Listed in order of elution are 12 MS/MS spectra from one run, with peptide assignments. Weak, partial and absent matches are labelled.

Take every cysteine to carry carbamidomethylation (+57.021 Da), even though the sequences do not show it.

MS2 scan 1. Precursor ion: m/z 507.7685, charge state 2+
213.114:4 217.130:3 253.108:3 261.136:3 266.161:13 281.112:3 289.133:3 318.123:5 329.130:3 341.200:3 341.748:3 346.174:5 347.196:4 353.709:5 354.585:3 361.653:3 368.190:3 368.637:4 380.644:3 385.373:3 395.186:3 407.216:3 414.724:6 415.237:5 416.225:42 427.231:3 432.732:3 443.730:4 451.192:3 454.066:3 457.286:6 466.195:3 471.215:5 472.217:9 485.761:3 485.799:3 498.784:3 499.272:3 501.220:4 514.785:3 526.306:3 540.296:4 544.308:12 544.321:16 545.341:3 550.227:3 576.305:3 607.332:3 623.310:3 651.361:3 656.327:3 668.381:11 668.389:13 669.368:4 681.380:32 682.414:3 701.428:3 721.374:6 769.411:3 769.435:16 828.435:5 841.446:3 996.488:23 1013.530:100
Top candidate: WFHKPSGR (0.99)
Mods: none
Monoisotopic mass: 1013.5195 Da
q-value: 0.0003
From protein: GT1-family glycosyltransferase (CCNA_03455, A0A0H3CEZ7)
Measured neutral mass: 1013.522 Da
Residues the ladder does not order: P5-R8
Labelled peaks:
414.724: y7^2
416.225: y4
471.215: b3
526.306: y5-18
544.321: y5
681.380: y6

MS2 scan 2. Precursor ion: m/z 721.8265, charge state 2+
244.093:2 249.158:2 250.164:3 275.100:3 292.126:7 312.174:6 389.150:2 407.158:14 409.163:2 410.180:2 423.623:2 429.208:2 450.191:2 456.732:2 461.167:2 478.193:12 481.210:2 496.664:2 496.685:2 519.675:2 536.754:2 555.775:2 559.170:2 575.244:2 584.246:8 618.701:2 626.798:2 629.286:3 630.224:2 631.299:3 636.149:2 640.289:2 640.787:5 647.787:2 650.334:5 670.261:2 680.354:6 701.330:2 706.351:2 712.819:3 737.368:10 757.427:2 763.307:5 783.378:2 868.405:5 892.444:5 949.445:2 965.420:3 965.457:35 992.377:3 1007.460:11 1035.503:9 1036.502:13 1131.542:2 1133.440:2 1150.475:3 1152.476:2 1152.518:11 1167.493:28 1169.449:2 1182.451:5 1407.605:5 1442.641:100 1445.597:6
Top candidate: YQDAPMGPGVDHR (0.99)
Mods: none
Monoisotopic mass: 1441.6408 Da
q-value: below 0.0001
From protein: Uncharacterized protein (CCNA_03308, A0A0H3CC07)
Measured neutral mass: 1441.638 Da
Residues the ladder does not order: P8-D11, H12-R13
Labelled peaks:
275.100: b2-17
292.126: b2
312.174: y2
389.150: b3-18
407.158: b3
410.180: y3-17
461.167: b4-17
478.193: b4
575.244: b5
631.299: y12-18^2
640.289: y12^2
680.354: y6
712.819: precursor-18^2
737.368: y7
763.307: b7
868.405: y8
965.457: y9
1036.502: y10
1442.641: precursor

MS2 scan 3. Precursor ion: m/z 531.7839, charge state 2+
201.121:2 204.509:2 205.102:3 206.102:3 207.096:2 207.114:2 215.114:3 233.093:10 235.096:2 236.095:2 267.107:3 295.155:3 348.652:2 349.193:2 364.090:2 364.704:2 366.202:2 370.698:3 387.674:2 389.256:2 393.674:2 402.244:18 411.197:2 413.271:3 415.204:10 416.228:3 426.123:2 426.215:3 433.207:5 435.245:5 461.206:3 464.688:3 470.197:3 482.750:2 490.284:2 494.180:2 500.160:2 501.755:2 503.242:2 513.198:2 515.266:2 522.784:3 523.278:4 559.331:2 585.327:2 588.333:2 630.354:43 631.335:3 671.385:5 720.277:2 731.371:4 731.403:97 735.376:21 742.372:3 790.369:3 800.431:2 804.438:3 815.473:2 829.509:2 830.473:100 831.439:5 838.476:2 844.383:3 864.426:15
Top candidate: TMVTVEGVAR (0.90)
Mods: none
Monoisotopic mass: 1061.5539 Da
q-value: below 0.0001
From protein: 2-polyprenylphenol 6-hydroxylase accessory protein UbiB (ubiB, A0A0H3CCL8)
Measured neutral mass: 1061.553 Da
Residues the ladder does not order: T1-M2, V5-E6, G7-R10
Labelled peaks:
201.121: int(VT)
205.102: a2
233.093: b2
366.202: y7^2
402.244: y4
415.204: b4-18
433.207: b4
522.784: precursor-18^2
523.278: precursor-17^2
630.354: y6
731.403: y7
830.473: y8

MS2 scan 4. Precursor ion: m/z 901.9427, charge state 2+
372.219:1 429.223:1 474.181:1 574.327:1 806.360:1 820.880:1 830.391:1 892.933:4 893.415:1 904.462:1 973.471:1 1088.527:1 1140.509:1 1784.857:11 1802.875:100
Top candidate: ETGADLKDAAGEAGQELK (0.60)
Measured neutral mass: 1801.871 Da
Labelled peaks:
372.219: y3-17
474.181: b5
574.327: y5
830.391: b8
892.933: precursor-18^2
893.415: precursor-17^2
1088.527: y11
1140.509: b12-18
1802.875: precursor

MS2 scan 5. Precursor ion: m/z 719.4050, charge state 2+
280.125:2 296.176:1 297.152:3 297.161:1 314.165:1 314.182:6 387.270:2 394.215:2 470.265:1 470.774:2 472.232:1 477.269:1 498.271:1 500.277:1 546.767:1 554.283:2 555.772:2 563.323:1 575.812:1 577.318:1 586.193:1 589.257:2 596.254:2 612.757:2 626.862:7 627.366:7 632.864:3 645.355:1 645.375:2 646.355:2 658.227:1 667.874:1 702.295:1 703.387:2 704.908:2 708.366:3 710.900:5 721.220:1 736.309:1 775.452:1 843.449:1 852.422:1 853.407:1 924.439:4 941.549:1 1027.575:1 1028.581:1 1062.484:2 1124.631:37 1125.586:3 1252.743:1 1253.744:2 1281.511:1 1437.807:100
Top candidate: NAKPSPVVEEVIR (0.99)
Mods: none
Monoisotopic mass: 1436.7987 Da
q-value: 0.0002
From protein: Multifunctional fatty acid oxidation complex subunit alpha FadJ (fadJ, A0A0H3CEI3)
Measured neutral mass: 1436.795 Da
Residues the ladder does not order: N1-A2, P6-V8, I12-R13
Labelled peaks:
296.176: b3-18
297.152: b3-17
314.182: b3
387.270: y3
394.215: b4-17
470.774: y8^2
498.271: b5
554.283: int(PVVEE)
575.812: b11^2
577.318: b6-18
626.862: y11^2
627.366: y11^2 iso1
645.355: y5
710.900: precursor-17^2
775.452: b8-18
1027.575: y9
1124.631: y10
1252.743: y11
1253.744: y11 iso1
1437.807: precursor

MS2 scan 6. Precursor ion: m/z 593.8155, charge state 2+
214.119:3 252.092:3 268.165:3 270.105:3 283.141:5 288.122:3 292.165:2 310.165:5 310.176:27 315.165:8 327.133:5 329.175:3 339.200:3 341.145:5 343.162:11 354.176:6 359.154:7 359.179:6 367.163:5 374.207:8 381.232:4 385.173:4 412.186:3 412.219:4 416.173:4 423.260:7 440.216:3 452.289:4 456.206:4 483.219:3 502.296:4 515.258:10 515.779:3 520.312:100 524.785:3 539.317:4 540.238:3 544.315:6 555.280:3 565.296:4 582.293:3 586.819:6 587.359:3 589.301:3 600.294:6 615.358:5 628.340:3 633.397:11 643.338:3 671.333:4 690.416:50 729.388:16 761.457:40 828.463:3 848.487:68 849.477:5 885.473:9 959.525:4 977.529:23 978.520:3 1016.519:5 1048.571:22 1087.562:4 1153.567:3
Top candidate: VAMGVTLGGEPR (0.90)
Mods: none
Monoisotopic mass: 1185.6176 Da
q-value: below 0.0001
From protein: 3-polyprenyl-4-hydroxybenzoate decarboxylase (CCNA_00315, A0A0H3C3A6)
Measured neutral mass: 1185.616 Da
Residues the ladder does not order: V5-T6, G9-R12
Labelled peaks:
359.179: b4
515.258: y5
628.340: y6
729.388: b8
828.463: y8
885.473: y9
1016.519: y10
1087.562: y11

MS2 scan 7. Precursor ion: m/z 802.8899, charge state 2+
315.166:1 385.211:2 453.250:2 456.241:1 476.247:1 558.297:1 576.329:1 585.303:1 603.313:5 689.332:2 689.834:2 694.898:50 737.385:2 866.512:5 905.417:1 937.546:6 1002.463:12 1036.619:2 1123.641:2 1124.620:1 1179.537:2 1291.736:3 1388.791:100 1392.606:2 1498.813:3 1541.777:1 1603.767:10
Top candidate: VLGDAFPASEEQWR (0.90)
Mods: none
Monoisotopic mass: 1603.7631 Da
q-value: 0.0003
From protein: NADH-quinone oxidoreductase subunit N (nuoN, A0A0H3CAW8)
Measured neutral mass: 1603.765 Da
Residues the ladder does not order: V1-L2, G3-D4, A8-R14
Labelled peaks:
385.211: b4
456.241: b5
585.303: b6-18
603.313: b6
905.417: y7
1002.463: y8
1392.606: y12

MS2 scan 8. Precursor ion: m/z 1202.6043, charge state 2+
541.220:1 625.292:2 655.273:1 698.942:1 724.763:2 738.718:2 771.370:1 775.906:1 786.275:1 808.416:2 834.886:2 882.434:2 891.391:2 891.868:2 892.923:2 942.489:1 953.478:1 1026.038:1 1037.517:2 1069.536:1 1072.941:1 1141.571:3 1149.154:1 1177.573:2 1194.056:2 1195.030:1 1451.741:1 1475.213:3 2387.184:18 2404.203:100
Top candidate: QGKEDNVLANPTALADGTLSAYR (0.60)
Measured neutral mass: 2403.194 Da
Labelled peaks:
655.273: b6-17
771.370: b7
882.434: y8
953.478: y9
1037.517: y20-17^2
1069.536: b10

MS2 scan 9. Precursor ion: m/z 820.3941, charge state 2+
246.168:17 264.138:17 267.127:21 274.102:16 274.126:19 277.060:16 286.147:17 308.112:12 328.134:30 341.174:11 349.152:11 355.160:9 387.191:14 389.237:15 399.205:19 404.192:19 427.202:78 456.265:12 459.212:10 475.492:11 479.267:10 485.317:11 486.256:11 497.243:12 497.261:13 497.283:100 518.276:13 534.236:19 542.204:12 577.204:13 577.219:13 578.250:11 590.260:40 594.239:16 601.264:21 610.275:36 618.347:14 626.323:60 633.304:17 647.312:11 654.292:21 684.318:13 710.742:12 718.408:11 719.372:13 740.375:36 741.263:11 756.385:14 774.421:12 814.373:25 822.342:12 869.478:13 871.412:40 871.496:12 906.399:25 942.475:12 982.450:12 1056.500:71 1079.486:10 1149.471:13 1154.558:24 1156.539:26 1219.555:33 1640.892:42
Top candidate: VGDTIECFTVEEIK (0.90)
Mods: only the fixed ones
Monoisotopic mass: 1638.7811 Da
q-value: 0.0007
From protein: Translation initiation factor IF-2 (infB, Q9AC25)
Measured neutral mass: 1638.774 Da
Residues the ladder does not order: V1-I5, E6-F8, T9-V10, E12-K14
Labelled peaks:
355.160: b4-18
389.237: y3
486.256: b5
518.276: y4
718.408: y6
1154.558: y9

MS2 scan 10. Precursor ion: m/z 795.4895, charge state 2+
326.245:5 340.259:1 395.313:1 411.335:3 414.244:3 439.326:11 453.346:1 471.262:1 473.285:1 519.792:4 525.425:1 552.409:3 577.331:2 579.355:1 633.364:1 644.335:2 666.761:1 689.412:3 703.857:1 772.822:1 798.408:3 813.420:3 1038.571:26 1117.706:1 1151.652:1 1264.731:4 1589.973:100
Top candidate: VLLLLPKPGADGIAGR (0.90)
Mods: none
Monoisotopic mass: 1588.9665 Da
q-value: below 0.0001
From protein: Zinc-dependent metalloprotease, MMP subfamily 2 (CCNA_03467, A0A0H3CF07)
Measured neutral mass: 1588.964 Da
Residues the ladder does not order: V1-L2, P8-D11, G12-R16
Labelled peaks:
326.245: b3
340.259: int(LLL)
411.335: a4
439.326: b4
453.346: int(LLLL)
471.262: y10^2
473.285: y5
519.792: y11^2
552.409: b5
579.355: b12-17^2
689.412: y14^2
813.420: y9
1038.571: y11
1117.706: b11
1151.652: y12
1264.731: y13
1589.973: precursor

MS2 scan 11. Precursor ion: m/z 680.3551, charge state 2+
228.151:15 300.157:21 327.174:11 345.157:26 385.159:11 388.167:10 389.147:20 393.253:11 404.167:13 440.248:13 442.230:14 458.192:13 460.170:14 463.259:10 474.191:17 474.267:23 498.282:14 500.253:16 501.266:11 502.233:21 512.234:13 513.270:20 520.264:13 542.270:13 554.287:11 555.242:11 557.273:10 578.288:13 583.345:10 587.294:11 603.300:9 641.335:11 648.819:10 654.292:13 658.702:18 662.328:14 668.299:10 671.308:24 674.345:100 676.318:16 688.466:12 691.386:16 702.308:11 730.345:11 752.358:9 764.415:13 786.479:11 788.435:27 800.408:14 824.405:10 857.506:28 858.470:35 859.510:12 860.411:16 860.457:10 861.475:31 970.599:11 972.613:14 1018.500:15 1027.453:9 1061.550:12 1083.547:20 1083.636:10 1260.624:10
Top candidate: VELCAIAEELGR (0.90)
Mods: only the fixed ones
Monoisotopic mass: 1358.6864 Da
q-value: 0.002
From protein: Acyl-CoA dehydrogenase, short-chain specific (CCNA_02564, A0A0H3CA38)
Measured neutral mass: 1358.696 Da
Residues the ladder does not order: E2-L3, A5-I6, A7-E8, E9-R12
Labelled peaks:
300.157: int(ELG)
345.157: int(LCA)
474.267: y4
502.233: b4
674.345: y6
858.470: y8
1018.500: y9
1260.624: y11

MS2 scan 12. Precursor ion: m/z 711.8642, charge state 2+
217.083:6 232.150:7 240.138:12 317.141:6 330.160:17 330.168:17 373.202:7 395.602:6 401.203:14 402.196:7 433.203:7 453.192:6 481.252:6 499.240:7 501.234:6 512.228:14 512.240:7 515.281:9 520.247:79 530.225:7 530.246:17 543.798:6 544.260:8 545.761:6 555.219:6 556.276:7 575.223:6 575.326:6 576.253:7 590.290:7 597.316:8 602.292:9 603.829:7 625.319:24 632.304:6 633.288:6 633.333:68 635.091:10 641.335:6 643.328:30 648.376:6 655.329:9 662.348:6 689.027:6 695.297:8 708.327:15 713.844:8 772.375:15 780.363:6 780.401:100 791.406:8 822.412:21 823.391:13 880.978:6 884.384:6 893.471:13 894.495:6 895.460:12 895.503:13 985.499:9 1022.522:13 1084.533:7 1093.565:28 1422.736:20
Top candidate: SELAELFLSSNGR (0.99)
Mods: none
Monoisotopic mass: 1421.7151 Da
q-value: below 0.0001
From protein: Conserved hypothetical membrane protein (CCNA_02260, A0A0H3C9Y9)
Measured neutral mass: 1421.714 Da
Residues the ladder does not order: S1-E2, S9-R13
Labelled peaks:
217.083: b2
330.168: b3
401.203: b4
402.196: int(LSSN)
512.240: b5-18
520.247: y5
530.246: b5
603.829: y11^2
625.319: b6-18
633.333: y6
643.328: b6
780.401: y7
1022.522: y9
1093.565: y10

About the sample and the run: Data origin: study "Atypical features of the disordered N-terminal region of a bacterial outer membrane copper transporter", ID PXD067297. The material is from Caulobacter vibrioides NA1000. Periplasmic/OM extraction with Zwittergent, FASP digestion with trypsin or trypsin/Glu-C, nanoElute C18 column, timsTOF Pro PASEF, Mascot search. Experimental condition: strain: NA1000; medium: PYE. Enzyme: trypsin. The mass spectrometer was timsTOF Pro.